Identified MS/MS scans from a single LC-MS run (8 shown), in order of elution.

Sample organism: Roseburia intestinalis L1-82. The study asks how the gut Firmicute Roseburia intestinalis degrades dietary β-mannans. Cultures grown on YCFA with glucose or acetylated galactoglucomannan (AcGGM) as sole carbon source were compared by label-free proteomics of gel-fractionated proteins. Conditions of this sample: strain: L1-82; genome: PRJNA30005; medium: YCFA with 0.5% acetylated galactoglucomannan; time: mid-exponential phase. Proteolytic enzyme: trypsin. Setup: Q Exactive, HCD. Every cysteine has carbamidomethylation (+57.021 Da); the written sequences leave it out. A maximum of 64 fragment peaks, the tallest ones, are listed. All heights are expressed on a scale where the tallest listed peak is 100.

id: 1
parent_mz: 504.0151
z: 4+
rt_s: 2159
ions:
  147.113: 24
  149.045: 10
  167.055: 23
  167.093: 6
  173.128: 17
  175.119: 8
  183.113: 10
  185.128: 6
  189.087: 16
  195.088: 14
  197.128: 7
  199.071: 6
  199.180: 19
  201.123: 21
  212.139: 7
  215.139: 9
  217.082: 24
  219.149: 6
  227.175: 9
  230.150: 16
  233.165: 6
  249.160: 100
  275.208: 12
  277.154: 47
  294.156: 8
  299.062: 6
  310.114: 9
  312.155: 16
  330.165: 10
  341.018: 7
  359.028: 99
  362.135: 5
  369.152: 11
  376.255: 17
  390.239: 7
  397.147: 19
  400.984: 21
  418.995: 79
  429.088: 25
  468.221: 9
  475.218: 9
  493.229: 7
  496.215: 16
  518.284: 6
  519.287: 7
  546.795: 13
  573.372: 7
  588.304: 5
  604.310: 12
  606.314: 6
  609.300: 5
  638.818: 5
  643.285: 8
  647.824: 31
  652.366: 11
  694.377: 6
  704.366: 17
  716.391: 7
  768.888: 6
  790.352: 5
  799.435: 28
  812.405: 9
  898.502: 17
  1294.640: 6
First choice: YLLSEISDGHVFFETKK (0.99)
Chemical formula: C94H141N21O28; Theoretical neutral mass: 2012.0255 Da; Cleavages seen: 14 of 16
Interpreted peaks: 147.113 y1, 275.208 y2, 376.255 y3, 652.366 y5, 799.435 y6, 898.502 y7, 518.284 y8²⁺, 546.795 y9²⁺, 604.310 y10²⁺, 1294.640 y11, 647.824 y11²⁺, 704.366 y12²⁺, 768.888 y13²⁺, 812.405 y14²⁺, 277.154 b2, 390.239 b3, 606.314 b5, 638.818 y11-H2O²⁺, 588.304 b5-H2O, 249.160 a2, 294.156 GHV internal, 310.114 DGH internal, 312.155 LSE-H2O internal, 330.165 LSE internal, 397.147 SDGH internal

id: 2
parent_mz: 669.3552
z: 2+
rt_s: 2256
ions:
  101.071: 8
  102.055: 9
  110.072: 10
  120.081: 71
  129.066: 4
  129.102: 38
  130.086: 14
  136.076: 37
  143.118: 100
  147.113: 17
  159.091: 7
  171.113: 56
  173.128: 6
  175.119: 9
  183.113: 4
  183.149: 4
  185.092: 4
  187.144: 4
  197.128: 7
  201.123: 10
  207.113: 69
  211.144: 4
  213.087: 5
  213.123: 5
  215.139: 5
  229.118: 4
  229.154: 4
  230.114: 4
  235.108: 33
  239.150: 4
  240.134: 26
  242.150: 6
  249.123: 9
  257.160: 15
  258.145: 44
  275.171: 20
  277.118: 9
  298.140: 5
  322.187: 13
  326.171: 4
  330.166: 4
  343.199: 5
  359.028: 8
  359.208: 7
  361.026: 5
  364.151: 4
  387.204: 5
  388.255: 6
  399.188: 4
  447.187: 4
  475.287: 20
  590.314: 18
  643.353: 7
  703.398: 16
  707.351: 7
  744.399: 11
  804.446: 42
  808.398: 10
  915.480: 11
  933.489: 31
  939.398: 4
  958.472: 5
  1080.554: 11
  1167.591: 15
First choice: GLSFETLDSIQK (0.99)
Chemical formula: C59H96N14O21; Theoretical neutral mass: 1336.6874 Da; Cleavages seen: 10 of 11; Organism: Roseburia intestinalis
Interpreted peaks: 147.113 y1, 275.171 y2, 388.255 y3, 475.287 y4, 590.314 y5, 703.398 y6, 804.446 y7, 933.489 y8, 1080.554 y9, 1167.591 y10, 171.113 b2, 258.145 b3, 129.102 y1-H2O, 130.086 y1-NH3, 257.160 y2-H2O, 343.199 y6-H2O²⁺, 915.480 y8-H2O, 240.134 b3-H2O, 387.204 b4-H2O, 143.118 a2, 173.128 LS-CO internal, 183.113 LS-H2O internal, 187.144 TL-CO internal, 197.128 TL-H2O internal, 201.123 LS internal, 207.113 SF-CO internal, 215.139 TL internal, 229.118 LD internal, 235.108 SF internal, 242.150 IQ internal, 249.123 FE-CO internal, 277.118 FE internal, 330.166 TLD internal, 364.151 SFE internal, 101.071 Imm-Q, 102.055 Imm-E, 120.081 Imm-F

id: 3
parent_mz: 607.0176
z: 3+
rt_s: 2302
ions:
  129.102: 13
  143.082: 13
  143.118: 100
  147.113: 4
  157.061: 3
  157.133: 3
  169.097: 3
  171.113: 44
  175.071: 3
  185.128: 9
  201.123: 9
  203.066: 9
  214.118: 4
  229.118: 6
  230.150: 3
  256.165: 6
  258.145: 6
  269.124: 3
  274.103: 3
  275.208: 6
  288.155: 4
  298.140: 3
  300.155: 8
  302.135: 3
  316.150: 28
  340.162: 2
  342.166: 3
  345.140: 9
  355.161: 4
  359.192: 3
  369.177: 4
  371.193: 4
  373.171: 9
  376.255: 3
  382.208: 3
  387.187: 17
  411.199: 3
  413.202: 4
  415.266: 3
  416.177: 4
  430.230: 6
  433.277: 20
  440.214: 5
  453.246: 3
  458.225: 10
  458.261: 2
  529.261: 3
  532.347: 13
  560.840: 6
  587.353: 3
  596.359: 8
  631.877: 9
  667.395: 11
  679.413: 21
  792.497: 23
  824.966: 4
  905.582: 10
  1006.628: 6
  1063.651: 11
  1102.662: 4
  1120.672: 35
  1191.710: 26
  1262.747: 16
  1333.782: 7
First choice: AVSDIAAAGGTILFVGTKK (0.99)
Chemical formula: C82H139N21O25; Theoretical neutral mass: 1818.0251 Da; Cleavages seen: 17 of 18; Organism: Roseburia intestinalis
Interpreted peaks: 147.113 y1, 275.208 y2, 376.255 y3, 433.277 y4, 532.347 y5, 679.413 y6, 792.497 y7, 905.582 y8, 1006.628 y9, 1063.651 y10, 1120.672 y11, 560.840 y11²⁺, 1191.710 y12, 596.359 y12²⁺, 1262.747 y13, 631.877 y13²⁺, 1333.782 y14, 667.395 y14²⁺, 824.966 y17²⁺, 171.113 b2, 258.145 b3, 373.171 b4, 129.102 y1-H2O, 415.266 y4-H2O, 1102.662 y11-H2O, 587.353 y12-H2O²⁺, 355.161 b4-H2O, 143.118 a2, 230.150 a3, 143.082 AA internal, 157.133 IA-CO internal, 175.071 SD-CO internal, 185.128 IA internal, 201.123 DI-CO internal, 203.066 SD internal, 214.118 AAA internal, 229.118 DI internal, 256.165 IAA internal, 298.140 SDI-H2O internal, 300.155 DIA internal, 302.135 VSD internal, 316.150 SDI internal, 371.193 DIAA internal, 387.187 SDIA internal

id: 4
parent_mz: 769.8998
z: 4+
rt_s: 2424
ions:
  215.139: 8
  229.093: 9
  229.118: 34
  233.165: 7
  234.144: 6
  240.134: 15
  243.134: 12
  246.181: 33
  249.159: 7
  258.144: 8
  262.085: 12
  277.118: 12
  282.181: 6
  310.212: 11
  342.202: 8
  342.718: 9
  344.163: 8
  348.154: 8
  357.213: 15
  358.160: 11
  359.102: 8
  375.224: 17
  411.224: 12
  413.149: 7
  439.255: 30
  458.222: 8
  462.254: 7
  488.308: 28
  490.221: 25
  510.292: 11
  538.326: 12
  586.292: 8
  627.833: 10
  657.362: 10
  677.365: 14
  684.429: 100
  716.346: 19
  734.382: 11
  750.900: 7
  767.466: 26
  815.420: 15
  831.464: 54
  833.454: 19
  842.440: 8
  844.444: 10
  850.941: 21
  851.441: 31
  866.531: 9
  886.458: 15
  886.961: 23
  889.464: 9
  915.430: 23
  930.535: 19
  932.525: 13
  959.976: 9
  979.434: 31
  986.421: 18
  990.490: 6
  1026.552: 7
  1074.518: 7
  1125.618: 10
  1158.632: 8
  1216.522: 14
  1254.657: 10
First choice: VEEKTEKPALEVFEAAM[Oxidation]NNVM[Oxidation]PVLEVK (0.99)
Chemical formula: C135H222N32O45S2; Theoretical neutral mass: 3075.5508 Da; Cleavages seen: 18 of 26; Organism: Roseburia intestinalis
Interpreted peaks: 246.181 y2, 375.224 y3, 488.308 y4, 684.429 y6, 342.718 y6²⁺, 831.464 y7, 930.535 y8, 229.118 b2, 358.160 b3, 716.346 b6, 844.444 b7, 1125.618 b10, 1254.657 b11, 627.833 b11²⁺, 677.365 b12²⁺, 750.900 b13²⁺, 815.420 b14²⁺, 850.941 b15²⁺, 886.458 b16²⁺, 959.976 b17²⁺, 357.213 y3-H2O, 767.466 y7-CH4SO, 866.531 y8-CH4SO, 215.139 LE-CO internal, 229.093 NN internal, 240.134 EK-H2O internal, 243.134 LE internal, 258.144 EK internal, 262.085 M[Oxidation]N internal, 277.118 FE internal, 282.181 PAL internal, 310.212 PVL internal, 342.202 LEV internal, 344.163 VM[Oxidation]P internal, 348.154 FEA internal, 411.224 PALE internal, 439.255 PVLE internal, 510.292 PALEV internal, 538.326 PVLEV internal, 657.362 PALEVF internal, 851.441 b15²⁺ iso1, 886.961 b16²⁺ iso1

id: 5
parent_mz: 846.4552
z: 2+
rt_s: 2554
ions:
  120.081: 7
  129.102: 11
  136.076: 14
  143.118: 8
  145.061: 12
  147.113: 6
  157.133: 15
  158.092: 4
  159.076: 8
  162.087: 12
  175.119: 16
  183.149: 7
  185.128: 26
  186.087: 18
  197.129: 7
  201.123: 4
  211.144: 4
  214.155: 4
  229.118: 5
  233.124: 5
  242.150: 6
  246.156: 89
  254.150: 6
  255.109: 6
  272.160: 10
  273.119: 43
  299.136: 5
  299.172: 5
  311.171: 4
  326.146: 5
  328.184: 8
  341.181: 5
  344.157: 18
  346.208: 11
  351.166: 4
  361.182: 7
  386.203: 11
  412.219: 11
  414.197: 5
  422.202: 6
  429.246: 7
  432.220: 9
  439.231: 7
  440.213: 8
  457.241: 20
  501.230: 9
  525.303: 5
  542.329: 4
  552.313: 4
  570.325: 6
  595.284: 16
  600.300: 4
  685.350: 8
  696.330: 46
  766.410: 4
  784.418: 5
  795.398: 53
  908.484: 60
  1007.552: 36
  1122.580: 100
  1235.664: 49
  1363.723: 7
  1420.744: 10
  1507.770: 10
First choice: LASGQIDVLVTYADAR (0.99)
Chemical formula: C74H122N20O25; Theoretical neutral mass: 1690.8890 Da; Cleavages seen: 14 of 15
Interpreted peaks: 175.119 y1, 246.156 y2, 361.182 y3, 432.220 y4, 595.284 y5, 696.330 y6, 795.398 y7, 908.484 y8, 1007.552 y9, 1122.580 y10, 1235.664 y11, 1363.723 y12, 1420.744 y13, 1507.770 y14, 185.128 b2, 272.160 b3, 457.241 b5, 570.325 b6, 685.350 b7, 784.418 b8, 158.092 y1-NH3, 344.157 y3-NH3, 254.150 b3-H2O, 311.171 b4-H2O, 439.231 b5-H2O, 440.213 b5-NH3, 552.313 b6-H2O, 766.410 b8-H2O, 157.133 a2, 429.246 a5, 542.329 a6, 145.061 SG internal, 159.076 AS internal, 186.087 GQ internal, 201.123 VT internal, 214.155 QI-CO internal, 229.118 ID internal, 242.150 QI internal, 255.109 SGQ-H2O internal, 273.119 SGQ internal, 299.172 GQI internal, 328.184 IDV internal, 386.203 SGQI internal, 414.197 GQID internal, 136.076 Imm-Y

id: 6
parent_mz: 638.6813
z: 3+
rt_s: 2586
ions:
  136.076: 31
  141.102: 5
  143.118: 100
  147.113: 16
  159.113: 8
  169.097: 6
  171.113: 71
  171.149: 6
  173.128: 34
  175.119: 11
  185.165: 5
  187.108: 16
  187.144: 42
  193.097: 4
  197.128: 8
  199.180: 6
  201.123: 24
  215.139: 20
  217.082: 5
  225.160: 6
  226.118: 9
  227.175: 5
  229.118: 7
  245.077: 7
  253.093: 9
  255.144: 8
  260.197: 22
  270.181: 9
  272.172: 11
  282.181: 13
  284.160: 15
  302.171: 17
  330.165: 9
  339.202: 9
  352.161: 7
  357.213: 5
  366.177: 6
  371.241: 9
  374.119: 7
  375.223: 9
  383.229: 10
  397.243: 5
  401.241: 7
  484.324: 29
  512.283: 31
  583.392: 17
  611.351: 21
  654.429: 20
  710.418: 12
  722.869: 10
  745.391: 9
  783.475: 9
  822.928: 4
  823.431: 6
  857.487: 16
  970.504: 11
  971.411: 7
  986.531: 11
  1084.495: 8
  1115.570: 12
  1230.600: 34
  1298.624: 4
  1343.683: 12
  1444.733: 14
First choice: AVVSITIDEEFVVHDIK (0.99)
Chemical formula: C87H140N20O28; Theoretical neutral mass: 1913.0146 Da; Cleavages seen: 15 of 16; Organism: Roseburia intestinalis
Interpreted peaks: 147.113 y1, 260.197 y2, 375.223 y3, 512.283 y4, 611.351 y5, 710.418 y6, 857.487 y7, 986.531 y8, 1115.570 y9, 1230.600 y10, 1343.683 y11, 1444.733 y12, 722.869 y12²⁺, 822.928 y14²⁺, 171.113 b2, 270.181 b3, 357.213 b4, 339.202 b4-H2O, 143.118 a2, 159.113 VS-CO internal, 169.097 VS-H2O internal, 173.128 SI-CO internal, 187.108 VS internal, 187.144 IT-CO internal, 197.128 IT-H2O internal, 201.123 SI internal, 215.139 IT internal, 217.082 DE-CO internal, 229.118 ID internal, 245.077 DE internal, 253.093 HD internal, 284.160 SIT-H2O internal, 302.171 SIT internal, 330.165 TID internal, 352.161 VHD internal, 366.177 HDI internal, 374.119 DEE internal, 401.241 VSIT internal, 823.431 y14²⁺ iso1
Probably mixed in: LGVSM[Oxidation]QLPAGYEAVIVPR [z=3] - 175.119 y1, 272.172 y2, 371.241 y3, 484.324 y4, 583.392 y5, 654.429 y6, 745.391 b7, 783.475 y7, 970.504 b10

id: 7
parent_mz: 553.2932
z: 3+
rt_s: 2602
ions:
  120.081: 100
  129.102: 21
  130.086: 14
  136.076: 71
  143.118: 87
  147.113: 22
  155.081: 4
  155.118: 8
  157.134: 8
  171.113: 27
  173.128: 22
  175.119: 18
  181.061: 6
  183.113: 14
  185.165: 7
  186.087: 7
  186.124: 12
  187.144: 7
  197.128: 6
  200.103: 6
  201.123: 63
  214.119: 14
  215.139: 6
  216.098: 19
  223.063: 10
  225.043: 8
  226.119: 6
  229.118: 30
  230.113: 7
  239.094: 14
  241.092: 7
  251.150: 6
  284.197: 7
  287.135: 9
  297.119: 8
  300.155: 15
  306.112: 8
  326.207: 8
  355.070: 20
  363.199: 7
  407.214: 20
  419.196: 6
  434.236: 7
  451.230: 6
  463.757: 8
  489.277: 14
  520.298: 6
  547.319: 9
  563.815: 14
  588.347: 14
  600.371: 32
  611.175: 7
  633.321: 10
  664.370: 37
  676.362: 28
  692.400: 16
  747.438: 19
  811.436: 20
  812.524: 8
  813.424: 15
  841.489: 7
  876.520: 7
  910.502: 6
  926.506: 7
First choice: GILSQANYFGTM[Oxidation]LVK (0.90)
Chemical formula: C75H120N18O22S; Theoretical neutral mass: 1656.8545 Da; Cleavages seen: 5 of 14; Organism: Roseburia intestinalis
Interpreted peaks: 147.113 y1, 664.370 y6, 811.436 y7, 171.113 b2, 284.197 b3, 129.102 y1-H2O, 130.086 y1-NH3, 489.277 y4-NH3, 600.371 y6-CH4SO, 747.438 y7-CH4SO, 910.502 y8-CH4SO, 143.118 a2, 287.135 SQA internal, 306.112 GTM[Oxidation] internal, 419.196 GTM[Oxidation]L internal, 120.081 Imm-F, 136.076 Imm-Y

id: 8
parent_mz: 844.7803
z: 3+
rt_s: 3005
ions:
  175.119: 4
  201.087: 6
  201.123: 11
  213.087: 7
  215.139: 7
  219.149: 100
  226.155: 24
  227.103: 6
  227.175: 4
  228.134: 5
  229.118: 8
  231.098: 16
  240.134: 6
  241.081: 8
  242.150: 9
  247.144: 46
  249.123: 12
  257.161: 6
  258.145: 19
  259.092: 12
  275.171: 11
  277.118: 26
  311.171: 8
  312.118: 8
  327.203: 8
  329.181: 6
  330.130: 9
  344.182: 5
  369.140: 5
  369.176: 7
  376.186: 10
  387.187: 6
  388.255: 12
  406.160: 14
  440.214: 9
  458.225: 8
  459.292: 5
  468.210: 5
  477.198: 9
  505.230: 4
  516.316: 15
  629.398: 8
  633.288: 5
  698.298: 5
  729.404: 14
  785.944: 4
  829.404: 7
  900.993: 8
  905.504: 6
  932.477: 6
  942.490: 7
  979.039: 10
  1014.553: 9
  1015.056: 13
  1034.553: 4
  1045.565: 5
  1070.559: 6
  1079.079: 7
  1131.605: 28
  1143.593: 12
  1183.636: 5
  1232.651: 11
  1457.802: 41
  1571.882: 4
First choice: VFEEAGVTELPKTPEEFIGALQK (0.99)
Chemical formula: C116H182N26O37; Theoretical neutral mass: 2531.3159 Da; Cleavages seen: 17 of 22; Organism: Roseburia intestinalis
Interpreted peaks: 275.171 y2, 388.255 y3, 459.292 y4, 516.316 y5, 629.398 y6, 905.504 y8, 1034.553 y9, 1131.605 y10, 1232.651 y11, 1457.802 y13, 729.404 y13²⁺, 785.944 y14²⁺, 900.993 y16²⁺, 979.039 y18²⁺, 1014.553 y19²⁺, 1079.079 y20²⁺, 1143.593 y21²⁺, 247.144 b2, 376.186 b3, 505.230 b4, 633.288 b6, 257.161 y2-H2O, 258.145 y2-NH3, 1070.559 y20-NH3²⁺, 219.149 a2, 201.087 EA internal, 201.123 VT internal, 213.087 TE-H2O internal, 226.155 PK internal, 227.103 PE internal, 228.134 AGV internal, 231.098 TE internal, 241.081 EE-H2O internal, 242.150 LQ internal, 249.123 FE-CO internal, 259.092 EE internal, 277.118 FE internal, 312.118 EEA-H2O internal, 327.203 PKT internal, 329.181 AGVT internal, 330.130 EEA internal, 344.182 TEL internal, 387.187 GVTE internal, 406.160 FEE internal, 477.198 FEEA internal, 1015.056 y19²⁺ iso1